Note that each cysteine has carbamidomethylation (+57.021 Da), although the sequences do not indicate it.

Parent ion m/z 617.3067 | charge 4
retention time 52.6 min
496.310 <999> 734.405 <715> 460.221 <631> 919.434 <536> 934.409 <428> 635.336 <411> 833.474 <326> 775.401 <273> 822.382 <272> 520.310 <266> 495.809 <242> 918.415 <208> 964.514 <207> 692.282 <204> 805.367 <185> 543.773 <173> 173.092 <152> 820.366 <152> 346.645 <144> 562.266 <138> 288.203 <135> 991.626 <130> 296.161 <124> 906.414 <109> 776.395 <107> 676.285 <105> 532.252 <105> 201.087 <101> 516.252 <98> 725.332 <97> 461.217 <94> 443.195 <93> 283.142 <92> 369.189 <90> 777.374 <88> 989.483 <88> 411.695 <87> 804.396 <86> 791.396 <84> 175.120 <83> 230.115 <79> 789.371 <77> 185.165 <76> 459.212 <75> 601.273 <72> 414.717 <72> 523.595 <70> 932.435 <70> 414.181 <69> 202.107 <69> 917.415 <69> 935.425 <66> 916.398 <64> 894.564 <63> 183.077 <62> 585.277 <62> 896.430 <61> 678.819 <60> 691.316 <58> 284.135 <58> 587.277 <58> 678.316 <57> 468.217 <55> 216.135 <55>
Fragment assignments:
* 173.092 = a2
* 183.077 = b2-H2O
* 201.087 = b2
* 296.161 = b3-H2O
* 443.195 = b4-H2O
* 460.221 = internal TQMV
* 520.310 = y5
* 635.336 = y6
* 678.819 = b13-H2O^2+
* 734.405 = y7
* 833.474 = y8
* 964.514 = y9
Putative peptide: EALM(ox)TTVHAMTATQMVVDGTSKK
Confidence: medium, 70%
Other candidates: EALMTTVHAM(ox)TATQMVVDGTSKK, very low, 15%
Too few site-determining ions to place the modification firmly.
Protein: Glyceraldehyde-3-phosphate dehydrogenase (GAP, D7FSU9)
Position in protein: 214-236

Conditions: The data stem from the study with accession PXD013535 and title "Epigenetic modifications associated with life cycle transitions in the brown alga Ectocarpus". Sample: Ectocarpus siliculosus. Recorded for this sample: strain: Ec32; material: histones from isolated nuclei; extract: acid-extracted histones, SDS-PAGE gel band, protease digest. Peptides were generated by digestion with trypsin. Precursors were fragmented using HCD; instrument: Q Exactive HF-X.